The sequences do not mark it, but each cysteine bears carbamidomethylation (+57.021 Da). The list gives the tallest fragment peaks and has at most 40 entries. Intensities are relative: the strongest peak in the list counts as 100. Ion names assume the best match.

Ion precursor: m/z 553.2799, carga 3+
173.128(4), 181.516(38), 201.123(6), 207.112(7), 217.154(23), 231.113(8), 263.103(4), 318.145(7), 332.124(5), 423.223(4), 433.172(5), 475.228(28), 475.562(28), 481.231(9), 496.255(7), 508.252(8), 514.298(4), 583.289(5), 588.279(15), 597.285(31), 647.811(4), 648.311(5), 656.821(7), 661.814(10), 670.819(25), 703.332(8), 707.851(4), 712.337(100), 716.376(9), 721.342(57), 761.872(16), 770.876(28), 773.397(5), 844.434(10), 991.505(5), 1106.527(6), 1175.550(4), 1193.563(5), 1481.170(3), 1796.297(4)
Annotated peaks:
  217.154 y2
  514.298 b5
  716.376 b7
  773.397 b8
  844.434 b9
  991.505 b10
  496.255 b10(2+)
  1106.527 b11
  1193.563 b12
  597.285 b12(2+)
  670.819 b13(2+)
  721.342 b14(2+)
  770.876 b15(2+)
  1175.550 b12-H2O
  588.279 b12-H2O(2+)
  661.814 b13-H2O(2+)
  712.337 b14-H2O(2+)
  761.872 b15-H2O(2+)
  173.128 internal TV-CO
  201.123 internal TV
  263.103 internal FD
Peptide call: GAKKEAMGAFDSFTVV 0.99
PTMs: none
Precursor mass error: -0.2 ppm
Intensity explained: 67%
Bonds covered: 10 of 15
Source protein: Oxygen-evolving enhancer protein 2, chloroplastic (PSBP, P11471)
Organism: Chlamydomonas reinhardtii
Measured neutral mass: 1656.818 Da

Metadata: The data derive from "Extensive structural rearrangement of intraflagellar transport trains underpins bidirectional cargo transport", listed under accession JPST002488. The sample comes from Chlamydomonas reinhardtii. Recorded for this sample: strain: CC-4422 (dhc1b-3, mt+); genotype: dhc1b-3 temperature-sensitive dynein-2 heavy chain mutant; material: cilia; treatment: 34 °C for 10 hours, in situ DSSO cross-linking; medium: Tris-acetate-phosphate (TAP); extract: DSSO cross-linked peptides, size exclusion chromatography fraction; fraction: SEC C4. The digest was prepared with trypsin. The instrument was Orbitrap Eclipse.